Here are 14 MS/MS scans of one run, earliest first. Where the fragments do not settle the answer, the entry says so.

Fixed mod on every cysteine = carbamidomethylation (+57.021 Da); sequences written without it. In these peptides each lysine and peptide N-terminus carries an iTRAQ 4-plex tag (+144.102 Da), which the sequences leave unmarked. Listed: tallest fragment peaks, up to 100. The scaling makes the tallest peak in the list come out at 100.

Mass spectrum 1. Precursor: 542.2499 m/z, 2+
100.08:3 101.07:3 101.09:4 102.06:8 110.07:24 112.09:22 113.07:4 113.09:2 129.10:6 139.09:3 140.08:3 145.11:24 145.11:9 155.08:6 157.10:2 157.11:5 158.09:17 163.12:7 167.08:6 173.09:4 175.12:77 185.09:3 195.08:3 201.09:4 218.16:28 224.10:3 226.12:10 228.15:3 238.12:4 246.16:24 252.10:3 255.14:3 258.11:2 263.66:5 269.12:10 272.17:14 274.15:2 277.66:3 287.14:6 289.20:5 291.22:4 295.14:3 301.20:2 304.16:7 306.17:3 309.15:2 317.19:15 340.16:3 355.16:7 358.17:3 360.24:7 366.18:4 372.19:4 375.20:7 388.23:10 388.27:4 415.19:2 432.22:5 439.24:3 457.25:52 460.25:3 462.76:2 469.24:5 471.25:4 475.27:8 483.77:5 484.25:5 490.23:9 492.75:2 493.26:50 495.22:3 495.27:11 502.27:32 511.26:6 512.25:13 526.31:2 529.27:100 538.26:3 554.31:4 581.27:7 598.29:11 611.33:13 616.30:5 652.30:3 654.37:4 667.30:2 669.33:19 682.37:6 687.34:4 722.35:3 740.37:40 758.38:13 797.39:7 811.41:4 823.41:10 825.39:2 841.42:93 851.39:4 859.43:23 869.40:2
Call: TAAS(ph)PGAER, probability 99%
Modifications: phosphorylation on S4
Chemical formula: C38[13C]3H71N13[15N]O18P
Precursor error: -2.5 ppm
Protein: G patch domain-containing protein 8 (Gpatch8, A2A6A1)
Protein's organism: Mus musculus
Identified fragments:
102.06 → E immonium
112.09 → R-NH3 immonium
113.09 → R-NH3 immonium M+1
145.11 → whole tag
155.08 → int. PG
157.11 → y1-H2O
158.09 → y1-NH3
173.09 → int. AE-CO
175.12 → y1
201.09 → int. AE
218.16 → a1
226.12 → int. PGA
246.16 → b1
258.11 → int. GAE
287.14 → y2-NH3
289.20 → a2
304.16 → y2
317.19 → b2
355.16 → int. PGAE
358.17 → y3-NH3
360.24 → a3
375.20 → y3
388.23 → b3
415.19 → y4-NH3
432.22 → y4
457.25 → b4-H3PO4
493.26 → prec-H3PO4++
511.26 → y5-H2O
512.25 → y5-NH3
529.27 → y5
554.31 → b5-H3PO4
598.29 → y6-H3PO4
611.33 → b6-H3PO4
669.33 → y7-H3PO4
682.37 → b7-H3PO4
740.37 → y8-H3PO4
811.41 → b8-H3PO4

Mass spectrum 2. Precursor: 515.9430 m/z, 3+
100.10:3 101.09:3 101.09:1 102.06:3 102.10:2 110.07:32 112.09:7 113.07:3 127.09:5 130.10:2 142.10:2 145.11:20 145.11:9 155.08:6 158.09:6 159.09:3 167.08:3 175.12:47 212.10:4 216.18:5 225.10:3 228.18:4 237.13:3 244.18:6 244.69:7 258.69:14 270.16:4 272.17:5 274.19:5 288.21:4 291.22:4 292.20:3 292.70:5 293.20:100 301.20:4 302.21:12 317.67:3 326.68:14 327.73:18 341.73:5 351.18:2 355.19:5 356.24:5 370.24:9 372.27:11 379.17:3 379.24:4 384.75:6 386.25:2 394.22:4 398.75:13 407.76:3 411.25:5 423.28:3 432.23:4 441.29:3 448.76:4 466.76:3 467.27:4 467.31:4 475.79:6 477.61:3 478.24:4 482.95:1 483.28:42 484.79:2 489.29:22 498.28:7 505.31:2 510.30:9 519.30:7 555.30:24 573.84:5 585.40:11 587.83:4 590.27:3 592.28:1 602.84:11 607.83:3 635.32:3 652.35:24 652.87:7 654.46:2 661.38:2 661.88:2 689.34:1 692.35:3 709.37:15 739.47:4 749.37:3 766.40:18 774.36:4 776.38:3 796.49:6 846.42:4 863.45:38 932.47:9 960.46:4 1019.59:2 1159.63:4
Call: VKS(ph)PGGPGSHVR, probability 99%
Modifications: phosphorylation on S3
Chemical formula: C58[13C]6H109N20[15N]2O20P
Precursor error: +0.2 ppm
Protein: Tripartite motif-containing protein 3 (Trim3, Q9R1R2)
Protein's organism: Mus musculus
Identified fragments:
110.07 → H immonium
112.09 → R-NH3 immonium
127.09 → int. PG-CO
145.11 → whole tag
155.08 → int. PG
158.09 → y1-NH3
175.12 → y1
212.10 → int. PGG
216.18 → a1
225.10 → int. SH
237.13 → int. HV
244.18 → b1
258.69 → b2++
274.19 → y2
293.20 → b3-H3PO4++
317.67 → y6-H2O++
326.68 → y6++
341.73 → b4-H3PO4++
355.19 → y7++
370.24 → b5-H3PO4++
379.17 → int. PGSH
394.22 → y3-NH3
398.75 → b6-H3PO4++
411.25 → y3
432.23 → y9++
475.79 → b8-H3PO4++
478.24 → int. PGSHV
483.28 → prec-H3PO4+++
498.28 → y4
519.30 → b9-H3PO4++
555.30 → y5
585.40 → b3-H3PO4
587.83 → b10-H3PO4++
602.84 → y11-H3PO4++
635.32 → y6-NH3
652.35 → y6
692.35 → y7-NH3
709.37 → y7
739.47 → b5-H3PO4
749.37 → y8-NH3
766.40 → y8
796.49 → b6-H3PO4
846.42 → y9-NH3
863.45 → y9
932.47 → y10-H3PO4

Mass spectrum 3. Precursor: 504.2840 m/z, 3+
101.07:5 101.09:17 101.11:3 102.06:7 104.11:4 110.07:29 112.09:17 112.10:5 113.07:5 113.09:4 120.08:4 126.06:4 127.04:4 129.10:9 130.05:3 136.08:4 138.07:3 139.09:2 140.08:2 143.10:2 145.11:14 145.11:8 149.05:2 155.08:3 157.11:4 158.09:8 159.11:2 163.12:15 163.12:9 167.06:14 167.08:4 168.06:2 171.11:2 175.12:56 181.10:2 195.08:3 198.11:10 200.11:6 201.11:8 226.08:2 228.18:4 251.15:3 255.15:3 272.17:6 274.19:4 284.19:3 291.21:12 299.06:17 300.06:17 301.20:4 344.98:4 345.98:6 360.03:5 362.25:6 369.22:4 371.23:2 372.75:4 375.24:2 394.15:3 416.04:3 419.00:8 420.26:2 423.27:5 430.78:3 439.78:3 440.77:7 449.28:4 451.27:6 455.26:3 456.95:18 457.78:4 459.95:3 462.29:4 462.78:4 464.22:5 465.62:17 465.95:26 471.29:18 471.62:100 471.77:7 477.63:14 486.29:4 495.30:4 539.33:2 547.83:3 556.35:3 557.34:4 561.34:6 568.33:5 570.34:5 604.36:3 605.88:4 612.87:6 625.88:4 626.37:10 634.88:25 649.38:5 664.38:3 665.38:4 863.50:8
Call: RTPS(ph)TKPTVR, probability 65% / RT(ph)PSTKPTVR, probability 30%
The fragments leave the site open.
Protein: Protein MTSS 2 (Mtss2, Q6P9S0)
Protein's organism: Mus musculus
Identified fragments under the best match:
112.09 → R-NH3 immonium
113.09 → R-NH3 immonium M+1
145.11 → whole tag
157.11 → y1-H2O
158.09 → y1-NH3
175.12 → y1
274.19 → y2
372.75 → y5++
375.24 → y3
423.27 → y6++
455.26 → y4-NH3
457.78 → y7-H3PO4++
471.29 → b6-H3PO4++
471.62 → prec-H3PO4+++
568.33 → b4-H3PO4
570.34 → b8-H3PO4++

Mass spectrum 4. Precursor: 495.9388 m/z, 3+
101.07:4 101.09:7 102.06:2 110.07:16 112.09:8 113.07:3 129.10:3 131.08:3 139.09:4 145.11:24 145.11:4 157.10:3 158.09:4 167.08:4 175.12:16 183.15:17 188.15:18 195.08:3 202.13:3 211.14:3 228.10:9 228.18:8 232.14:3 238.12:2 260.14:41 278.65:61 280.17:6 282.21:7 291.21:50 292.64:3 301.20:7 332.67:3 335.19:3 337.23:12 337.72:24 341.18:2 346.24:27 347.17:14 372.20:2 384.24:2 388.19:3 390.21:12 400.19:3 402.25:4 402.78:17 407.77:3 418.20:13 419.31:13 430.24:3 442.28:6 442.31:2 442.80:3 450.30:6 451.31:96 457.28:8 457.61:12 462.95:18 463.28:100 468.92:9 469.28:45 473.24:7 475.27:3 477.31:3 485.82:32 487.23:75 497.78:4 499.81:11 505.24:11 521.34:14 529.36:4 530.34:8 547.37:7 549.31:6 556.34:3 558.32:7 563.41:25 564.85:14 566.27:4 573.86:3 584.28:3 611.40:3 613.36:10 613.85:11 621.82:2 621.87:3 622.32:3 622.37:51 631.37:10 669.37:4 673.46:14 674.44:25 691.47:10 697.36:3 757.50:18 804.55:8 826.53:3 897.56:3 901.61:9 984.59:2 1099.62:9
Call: DSAS(ph)PIQKK, probability 99%
Modifications: phosphorylation on S4
Chemical formula: C53[13C]9H109N15[15N]3O21P
Precursor error: -1.3 ppm
Protein: Treacle protein (Tcof1, O08784)
Protein's organism: Mus musculus
Identified fragments:
101.07 → Q immonium
145.11 → whole tag
183.15 → int. PI-CO
211.14 → int. PI
232.14 → a1
260.14 → b1
282.21 → y2++
291.21 → y1
337.72 → y3-NH3++
346.24 → y3++
347.17 → b2
390.21 → a3
400.19 → b3-H2O
402.78 → y4++
418.20 → b3
451.31 → y5++
463.28 → prec-H3PO4+++
485.82 → y6-H3PO4++
487.23 → b4-H3PO4
521.34 → y7-H3PO4++
549.31 → b8-H3PO4++
563.41 → y2
564.85 → y8-H3PO4++
584.28 → b5-H3PO4
611.40 → int. PIQK
673.46 → y3-H2O
674.44 → y3-NH3
691.47 → y3
697.36 → b6-H3PO4
804.55 → y4
901.61 → y5

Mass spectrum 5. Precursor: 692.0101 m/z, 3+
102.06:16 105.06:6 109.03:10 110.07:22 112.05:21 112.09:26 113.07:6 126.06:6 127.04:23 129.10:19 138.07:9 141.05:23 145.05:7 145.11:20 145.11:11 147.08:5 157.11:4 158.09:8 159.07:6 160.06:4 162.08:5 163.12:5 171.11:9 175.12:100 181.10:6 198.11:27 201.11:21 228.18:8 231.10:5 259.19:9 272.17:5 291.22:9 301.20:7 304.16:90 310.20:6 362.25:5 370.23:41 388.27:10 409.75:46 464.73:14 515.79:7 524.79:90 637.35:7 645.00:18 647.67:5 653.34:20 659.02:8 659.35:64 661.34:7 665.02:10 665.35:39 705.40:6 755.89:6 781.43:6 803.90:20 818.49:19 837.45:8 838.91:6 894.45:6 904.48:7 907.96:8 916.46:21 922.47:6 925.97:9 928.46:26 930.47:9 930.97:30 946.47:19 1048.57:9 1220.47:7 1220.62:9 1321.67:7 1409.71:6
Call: RS(ph)PTSTGDTELKEER, probability 95%
Modifications: phosphorylation on S2
Chemical formula: C76[13C]6H141N24[15N]2O34P
Precursor error: +4.9 ppm
Protein: MAP/microtubule affinity-regulating kinase 4 (Mark4, Q8CIP4)
Protein's organism: Mus musculus
Identified fragments:
102.06 → E immonium
112.09 → R-NH3 immonium
145.11 → whole tag
157.11 → y1-H2O
158.09 → y1-NH3
175.12 → y1
231.10 → int. TE
304.16 → y2
370.23 → b2-H3PO4
409.75 → y5++
464.73 → b8-H3PO4++
515.79 → y7-H2O++
524.79 → y7++
659.35 → prec-H3PO4+++
661.34 → y10++
705.40 → y4
803.90 → y13++
818.49 → y5
928.46 → b8-H3PO4
1048.57 → y7
1220.62 → y9
1321.67 → y10

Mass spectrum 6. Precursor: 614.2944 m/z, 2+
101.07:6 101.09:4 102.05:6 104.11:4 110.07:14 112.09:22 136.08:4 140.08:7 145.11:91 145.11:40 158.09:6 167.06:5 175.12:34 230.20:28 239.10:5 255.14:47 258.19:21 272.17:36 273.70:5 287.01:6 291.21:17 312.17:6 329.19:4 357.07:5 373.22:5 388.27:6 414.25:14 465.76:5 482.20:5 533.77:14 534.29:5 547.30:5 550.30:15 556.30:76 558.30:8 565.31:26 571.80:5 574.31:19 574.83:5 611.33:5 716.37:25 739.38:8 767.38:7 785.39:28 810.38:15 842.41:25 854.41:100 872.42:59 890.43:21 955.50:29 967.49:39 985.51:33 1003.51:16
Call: LSS(ph)TGGQTPR, probability 95%
Modifications: phosphorylation on S3
Chemical formula: C44[13C]3H83N15[15N]O20P
Precursor error: -2.9 ppm
Protein: Protein IWS1 homolog (Iws1, Q8C1D8)
Protein's organism: Mus musculus
Identified fragments:
101.07 → Q immonium
112.09 → R-NH3 immonium
145.11 → whole tag
158.09 → y1-NH3
175.12 → y1
230.20 → a1
255.14 → y2-NH3
258.19 → b1
272.17 → y2
373.22 → y3
414.25 → b3-H3PO4
558.30 → y5
565.31 → prec-H3PO4++
716.37 → y7
785.39 → y8-H3PO4
872.42 → y9-H3PO4
955.50 → b9-H3PO4

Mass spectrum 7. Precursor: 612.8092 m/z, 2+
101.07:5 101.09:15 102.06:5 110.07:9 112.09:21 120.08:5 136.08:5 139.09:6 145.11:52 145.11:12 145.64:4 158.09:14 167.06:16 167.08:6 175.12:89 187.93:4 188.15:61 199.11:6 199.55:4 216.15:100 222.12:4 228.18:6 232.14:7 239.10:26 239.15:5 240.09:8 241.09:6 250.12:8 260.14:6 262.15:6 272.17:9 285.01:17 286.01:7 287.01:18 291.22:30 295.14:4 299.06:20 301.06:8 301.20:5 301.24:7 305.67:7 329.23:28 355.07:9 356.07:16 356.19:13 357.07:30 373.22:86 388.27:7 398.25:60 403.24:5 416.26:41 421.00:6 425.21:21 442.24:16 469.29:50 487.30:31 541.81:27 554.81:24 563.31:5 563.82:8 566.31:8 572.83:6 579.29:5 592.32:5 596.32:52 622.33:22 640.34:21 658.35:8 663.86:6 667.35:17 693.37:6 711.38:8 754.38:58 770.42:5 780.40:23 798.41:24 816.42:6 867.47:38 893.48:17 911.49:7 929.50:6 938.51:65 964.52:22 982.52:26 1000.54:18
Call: AISAPTS(ph)PTR, probability 95%
Modifications: phosphorylation on S7
Chemical formula: C46[13C]3H86N14[15N]O19P
Precursor error: +0.4 ppm
Protein: Mitochondrial dynamics protein MID51 (Mief1, Q8BGV8)
Protein's organism: Mus musculus
Identified fragments:
112.09 → R-NH3 immonium
145.11 → whole tag
158.09 → y1-NH3
175.12 → y1
188.15 → a1
199.11 → int. PT
216.15 → b1
301.24 → a2
329.23 → b2
356.19 → y3-NH3
373.22 → y3
388.27 → a3
398.25 → b3-H2O
416.26 → b3
442.24 → y4-H3PO4
469.29 → b4-H2O
487.30 → b4
563.82 → prec-H3PO4++
640.34 → y6-H3PO4
711.38 → y7-H3PO4
798.41 → y8-H3PO4
911.49 → y9-H3PO4

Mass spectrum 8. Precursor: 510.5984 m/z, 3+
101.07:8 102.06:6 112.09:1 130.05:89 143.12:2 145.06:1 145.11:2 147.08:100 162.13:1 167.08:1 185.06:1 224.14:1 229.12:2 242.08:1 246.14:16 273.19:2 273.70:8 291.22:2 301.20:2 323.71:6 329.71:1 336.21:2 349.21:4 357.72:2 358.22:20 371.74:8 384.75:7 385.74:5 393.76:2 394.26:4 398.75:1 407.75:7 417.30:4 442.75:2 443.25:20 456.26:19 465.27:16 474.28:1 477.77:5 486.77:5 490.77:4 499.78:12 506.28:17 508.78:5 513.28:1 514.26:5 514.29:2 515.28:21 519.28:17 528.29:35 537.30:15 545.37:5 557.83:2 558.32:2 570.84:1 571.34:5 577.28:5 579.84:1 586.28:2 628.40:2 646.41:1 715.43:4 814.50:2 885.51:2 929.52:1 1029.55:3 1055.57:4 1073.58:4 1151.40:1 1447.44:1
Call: KQTS(ph)VDSGIVQ, probability 99%
Modifications: phosphorylation on S4
Chemical formula: C56[13C]6H109N16[15N]2O24P
Precursor error: -0.5 ppm
Protein: Dedicator of cytokinesis protein 1 (Dock1, Q8BUR4)
Protein's organism: Mus musculus
Identified fragments:
101.07 → Q immonium
130.05 → y1-NH3
145.06 → int. SG
145.11 → whole tag
147.08 → y1
229.12 → y2-NH3
246.14 → y2
273.19 → b2++
323.71 → b3++
358.22 → b4-H3PO4++
407.75 → b5-H3PO4++
417.30 → b1
465.27 → b6-H3PO4++
508.78 → b7-H3PO4++
514.26 → b6++
537.30 → b8-H3PO4++
545.37 → b2
577.28 → b8-H2O++
586.28 → b8++
628.40 → b3-H2O
646.41 → b3
715.43 → b4-H3PO4
814.50 → b5-H3PO4
929.52 → b6-H3PO4
1073.58 → b8-H3PO4

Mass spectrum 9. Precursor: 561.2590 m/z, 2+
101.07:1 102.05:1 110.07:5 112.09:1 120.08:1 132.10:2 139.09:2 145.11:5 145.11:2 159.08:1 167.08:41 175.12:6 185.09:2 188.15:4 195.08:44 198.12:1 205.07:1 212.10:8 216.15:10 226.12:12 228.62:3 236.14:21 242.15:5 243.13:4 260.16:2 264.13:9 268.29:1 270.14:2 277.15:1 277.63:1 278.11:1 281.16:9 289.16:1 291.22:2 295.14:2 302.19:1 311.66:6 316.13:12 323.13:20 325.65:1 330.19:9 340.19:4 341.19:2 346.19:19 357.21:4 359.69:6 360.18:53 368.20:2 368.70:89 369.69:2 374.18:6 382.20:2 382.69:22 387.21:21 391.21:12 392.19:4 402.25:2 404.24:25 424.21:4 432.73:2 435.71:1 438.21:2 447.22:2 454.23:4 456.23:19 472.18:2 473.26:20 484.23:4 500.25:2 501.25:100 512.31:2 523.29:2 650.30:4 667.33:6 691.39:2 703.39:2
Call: ANGNPS(ph)PQL, probability 99%
Modifications: phosphorylation on S6
Chemical formula: C41[13C]3H73N13[15N]O18P
Precursor error: -0.1 ppm
Identified fragments:
101.07 → Q immonium
132.10 → y1
145.11 → whole tag
188.15 → a1
216.15 → b1
242.15 → y2-H2O
243.13 → y2-NH3
260.16 → y2
302.19 → a2
330.19 → b2
340.19 → y3-NH3
357.21 → y3
387.21 → b3
473.26 → a4
484.23 → b4-NH3
501.25 → b4
523.29 → y5-H3PO4
667.33 → b6-H3PO4

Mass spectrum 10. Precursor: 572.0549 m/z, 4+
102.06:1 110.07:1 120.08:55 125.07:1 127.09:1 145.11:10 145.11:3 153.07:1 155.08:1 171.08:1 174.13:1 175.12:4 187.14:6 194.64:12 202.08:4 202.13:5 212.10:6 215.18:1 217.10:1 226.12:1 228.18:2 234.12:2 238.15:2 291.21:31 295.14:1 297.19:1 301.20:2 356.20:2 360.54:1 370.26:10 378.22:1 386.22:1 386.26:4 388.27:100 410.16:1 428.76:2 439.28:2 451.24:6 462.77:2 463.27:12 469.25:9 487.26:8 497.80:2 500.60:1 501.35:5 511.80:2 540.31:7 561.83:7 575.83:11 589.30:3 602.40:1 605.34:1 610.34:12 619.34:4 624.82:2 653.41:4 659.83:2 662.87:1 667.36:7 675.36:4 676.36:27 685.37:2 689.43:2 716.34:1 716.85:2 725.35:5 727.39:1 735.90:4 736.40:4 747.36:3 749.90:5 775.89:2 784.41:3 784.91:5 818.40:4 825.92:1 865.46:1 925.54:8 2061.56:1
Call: GPSTPKS(ph)PGASNFSTLPK, probability 99%
Modifications: phosphorylation on S7
Chemical formula: C90[13C]9H162N24[15N]3O32P
Precursor error: +3.3 ppm
Protein: Ubiquitin carboxyl-terminal hydrolase 15 (Usp15, Q8R5H1)
Protein's organism: Mus musculus
Identified fragments:
120.08 → F immonium
127.09 → int. PG-CO
145.11 → whole tag
155.08 → int. PG
174.13 → a1
194.64 → y2++
202.08 → int. SN
202.13 → b1
226.12 → int. PGA
291.21 → y1
370.26 → y2-H2O
386.22 → b3
388.27 → y2
428.76 → b6++
463.27 → b7-H3PO4++
469.25 → b4-H2O
487.26 → b4
501.35 → y3
511.80 → b8-H3PO4++
540.31 → b9-H3PO4++
575.83 → b10-H3PO4++
589.30 → b9++
602.40 → y4
619.34 → b11-H3PO4++
624.82 → b10++
676.36 → b12-H3PO4++
689.43 → y5
716.34 → b12-H2O++
716.85 → b12-H2O++ M+1
725.35 → b12++
749.90 → b13-H3PO4++
925.54 → b7-H3PO4

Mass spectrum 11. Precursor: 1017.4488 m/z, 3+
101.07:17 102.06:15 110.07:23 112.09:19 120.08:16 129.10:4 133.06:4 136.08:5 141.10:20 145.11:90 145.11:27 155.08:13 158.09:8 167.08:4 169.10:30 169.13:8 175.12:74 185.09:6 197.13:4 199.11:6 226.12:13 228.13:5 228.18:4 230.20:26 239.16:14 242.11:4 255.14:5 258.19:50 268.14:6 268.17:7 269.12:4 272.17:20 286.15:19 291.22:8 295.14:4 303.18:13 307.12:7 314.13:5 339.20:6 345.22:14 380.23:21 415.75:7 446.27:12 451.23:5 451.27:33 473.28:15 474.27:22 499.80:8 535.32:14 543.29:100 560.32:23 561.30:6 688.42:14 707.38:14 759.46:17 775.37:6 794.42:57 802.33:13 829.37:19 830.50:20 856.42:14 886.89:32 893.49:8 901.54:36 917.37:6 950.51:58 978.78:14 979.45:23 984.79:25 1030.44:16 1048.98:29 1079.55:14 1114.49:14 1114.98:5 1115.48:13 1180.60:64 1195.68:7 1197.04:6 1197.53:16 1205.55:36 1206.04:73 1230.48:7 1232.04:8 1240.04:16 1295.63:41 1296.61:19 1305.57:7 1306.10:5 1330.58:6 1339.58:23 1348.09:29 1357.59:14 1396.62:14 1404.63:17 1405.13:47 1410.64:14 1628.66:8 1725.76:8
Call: LSES(ph)PSESREGQEDDTEGVSFSAVQR, probability 90% / LSESPS(ph)ESREGQEDDTEGVSFSAVQR, probability 5%
The fragments leave the site open.
Modifications: phosphorylation on S4
Chemical formula: C118[13C]3H193N35[15N]O54P
Precursor error: -0.8 ppm
Protein: Pleckstrin homology domain-containing family G member 2 (Plekhg2, Q6KAU7)
Protein's organism: Mus musculus
Identified fragments under the best match:
101.07 → Q immonium
102.06 → E immonium
112.09 → R-NH3 immonium
120.08 → F immonium
145.11 → whole tag
158.09 → y1-NH3
167.08 → int. PS-H2O
175.12 → y1
185.09 → int. PS
228.13 → int. VQ
230.20 → a1
258.19 → b1
286.15 → y2-NH3
303.18 → y2
314.13 → int. PSE
345.22 → b2
446.27 → a3
473.28 → y4
474.27 → b3
543.29 → b4-H3PO4
560.32 → y5
707.38 → y6
794.42 → y7
829.37 → b14-H3PO4++
856.42 → b7-H3PO4
886.89 → b15-H3PO4++
893.49 → y8
950.51 → y9
984.79 → prec-H3PO4+++
1030.44 → b18-H3PO4++
1048.98 → y19++
1079.55 → y10
1180.60 → y11
1197.04 → b21-H3PO4++
1197.53 → b9
1205.55 → y22++
1206.04 → y22++ M+1
1240.04 → y23-H3PO4++
1295.63 → y12
1348.09 → y25-H3PO4++
1410.64 → y13

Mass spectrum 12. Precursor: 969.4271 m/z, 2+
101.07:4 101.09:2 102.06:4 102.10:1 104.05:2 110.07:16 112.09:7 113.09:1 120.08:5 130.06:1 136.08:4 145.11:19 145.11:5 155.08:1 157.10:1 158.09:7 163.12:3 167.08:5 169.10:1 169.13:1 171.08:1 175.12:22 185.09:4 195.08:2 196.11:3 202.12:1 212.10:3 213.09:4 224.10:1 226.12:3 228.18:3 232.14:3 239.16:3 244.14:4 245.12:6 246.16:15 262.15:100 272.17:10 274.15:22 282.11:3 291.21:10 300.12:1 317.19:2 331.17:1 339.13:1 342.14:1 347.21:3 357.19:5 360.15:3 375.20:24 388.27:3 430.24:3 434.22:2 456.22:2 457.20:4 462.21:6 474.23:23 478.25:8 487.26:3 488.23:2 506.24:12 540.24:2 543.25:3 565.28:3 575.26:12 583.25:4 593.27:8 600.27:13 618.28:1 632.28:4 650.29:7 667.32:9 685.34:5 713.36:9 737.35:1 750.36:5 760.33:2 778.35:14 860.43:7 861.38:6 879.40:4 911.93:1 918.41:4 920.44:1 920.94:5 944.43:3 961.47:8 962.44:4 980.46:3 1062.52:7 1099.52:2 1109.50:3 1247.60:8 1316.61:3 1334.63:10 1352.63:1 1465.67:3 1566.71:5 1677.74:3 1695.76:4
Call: ETMSGQTTFLGS(ph)PDSR, probability 99%
Modifications: phosphorylation on S12
Chemical formula: C74[13C]3H125N21[15N]O32PS
Precursor error: +1.9 ppm
Identified fragments:
101.07 → Q immonium
102.06 → E immonium
104.05 → M immonium
112.09 → R-NH3 immonium
113.09 → R-NH3 immonium M+1
120.08 → F immonium
145.11 → whole tag
158.09 → y1-NH3
175.12 → y1
185.09 → int. PD-CO
213.09 → int. PD
244.14 → y2-H2O
245.12 → y2-NH3
246.16 → a1
262.15 → y2
274.15 → b1
282.11 → int. PDS-H2O
300.12 → int. PDS
347.21 → a2
357.19 → b2-H2O
360.15 → y3-NH3
375.20 → b2
456.22 → y4-H2O
457.20 → y4-NH3
474.23 → y4
478.25 → a3
488.23 → b3-H2O
506.24 → b3
543.25 → y5-H3PO4
565.28 → a4
575.26 → b4-H2O
593.27 → b4
600.27 → y6-H3PO4
632.28 → b5-H2O
650.29 → b5
713.36 → y7-H3PO4
750.36 → a6
760.33 → b6-H2O
778.35 → b6
860.43 → y8-H3PO4
879.40 → b7
920.44 → prec-H3PO4++
961.47 → y9-H3PO4
962.44 → b8-H2O
1062.52 → y10-H3PO4
1109.50 → b9-H2O
1247.60 → y12-H3PO4
1334.63 → y13-H3PO4
1465.67 → y14-H3PO4
1566.71 → y15-H3PO4

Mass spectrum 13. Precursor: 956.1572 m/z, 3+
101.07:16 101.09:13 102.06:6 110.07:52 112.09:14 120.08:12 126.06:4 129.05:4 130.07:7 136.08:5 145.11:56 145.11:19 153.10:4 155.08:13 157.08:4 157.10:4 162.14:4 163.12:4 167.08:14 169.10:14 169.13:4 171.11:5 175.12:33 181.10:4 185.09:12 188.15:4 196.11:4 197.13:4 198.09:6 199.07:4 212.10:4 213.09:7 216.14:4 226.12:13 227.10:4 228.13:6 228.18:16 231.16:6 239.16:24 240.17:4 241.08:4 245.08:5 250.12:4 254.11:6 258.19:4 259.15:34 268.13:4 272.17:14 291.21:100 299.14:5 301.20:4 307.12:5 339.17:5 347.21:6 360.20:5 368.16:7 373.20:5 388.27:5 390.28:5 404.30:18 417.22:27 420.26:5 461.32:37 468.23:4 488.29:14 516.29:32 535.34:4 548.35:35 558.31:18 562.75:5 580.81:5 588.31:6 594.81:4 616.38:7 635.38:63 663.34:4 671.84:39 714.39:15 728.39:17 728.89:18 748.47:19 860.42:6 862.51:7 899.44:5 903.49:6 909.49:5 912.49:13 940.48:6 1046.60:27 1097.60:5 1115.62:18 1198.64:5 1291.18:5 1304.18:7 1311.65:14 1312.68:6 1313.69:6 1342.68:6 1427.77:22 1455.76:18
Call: NTGVSSASRPSPGIPTS(ph)PSNLSSGLK, probability 95%
Modifications: phosphorylation on S17
Chemical formula: C112[13C]6H201N34[15N]2O44P
Precursor error: +0.7 ppm
Protein: Regulation of nuclear pre-mRNA domain-containing protein 2 (Rprd2, Q6NXI6)
Protein's organism: Mus musculus
Identified fragments:
112.09 → R-NH3 immonium
145.11 → whole tag
155.08 → int. PG
157.10 → int. GV
167.08 → int. PS-H2O
171.11 → int. GI
185.09 → int. PS
228.13 → int. NL
231.16 → a1
259.15 → b1
291.21 → y1
299.14 → int. PSN
339.17 → int. PSPG
360.20 → b2
404.30 → y2
417.22 → b3
461.32 → y3
488.29 → a4
516.29 → b4
548.35 → y4
558.31 → y10-H3PO4++
594.81 → b11++
635.38 → y5
671.84 → b13++
728.39 → b14++
728.89 → b14++ M+1
748.47 → y6
862.51 → y7
1046.60 → y9
1115.62 → y10-H3PO4
1342.68 → b13
1427.77 → a14
1455.76 → b14

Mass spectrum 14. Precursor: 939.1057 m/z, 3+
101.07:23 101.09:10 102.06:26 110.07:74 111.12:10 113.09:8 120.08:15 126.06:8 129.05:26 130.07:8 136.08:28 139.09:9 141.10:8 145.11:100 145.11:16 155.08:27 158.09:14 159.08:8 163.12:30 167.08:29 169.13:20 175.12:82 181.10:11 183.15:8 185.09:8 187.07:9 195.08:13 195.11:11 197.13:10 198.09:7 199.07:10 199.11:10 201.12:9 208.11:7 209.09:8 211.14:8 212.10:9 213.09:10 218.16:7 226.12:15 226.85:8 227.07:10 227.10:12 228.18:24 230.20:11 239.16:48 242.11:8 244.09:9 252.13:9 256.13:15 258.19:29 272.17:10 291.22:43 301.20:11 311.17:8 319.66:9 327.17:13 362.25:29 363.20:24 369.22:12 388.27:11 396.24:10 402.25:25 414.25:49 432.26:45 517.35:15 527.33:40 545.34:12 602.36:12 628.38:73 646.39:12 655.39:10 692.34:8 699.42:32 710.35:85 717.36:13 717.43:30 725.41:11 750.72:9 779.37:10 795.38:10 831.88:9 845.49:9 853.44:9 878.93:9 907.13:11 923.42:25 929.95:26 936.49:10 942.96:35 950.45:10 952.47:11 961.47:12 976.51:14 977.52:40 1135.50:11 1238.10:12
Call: LSSLTAPVGEKSPDS(ph)TS(ph)PSYSTR, probability 30% / LSSLTAPVGEKS(ph)PDSTS(ph)PSYSTR, probability 25% / LSSLTAPVGEKSPDST(ph)S(ph)PSYSTR, probability 25%
The fragments leave the site open.
Protein: Trafficking protein particle complex subunit 12 (Trappc12, Q8K2L8)
Protein's organism: Mus musculus
Identified fragments under the best match:
102.06 → E immonium
136.08 → Y immonium
145.11 → whole tag
158.09 → y1-NH3
175.12 → y1
230.20 → a1
258.19 → b1
363.20 → y3
414.25 → b3-H2O
432.26 → b3
517.35 → a4
527.33 → b4-H2O
545.34 → b4
628.38 → b5-H2O
646.39 → b5
655.39 → int. PVGEK
692.34 → y6-H2O
699.42 → b6-H2O
710.35 → y6
717.43 → b6
779.37 → y7-H3PO4
961.47 → b16-NH3++

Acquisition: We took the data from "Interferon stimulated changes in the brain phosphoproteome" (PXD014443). Organism: Mus musculus. Conditions of this sample: material: primary astrocytes; extract: singly phosphorylated peptides; fraction: 2. Cleavage enzyme: trypsin. Instrument of acquisition: Q Exactive.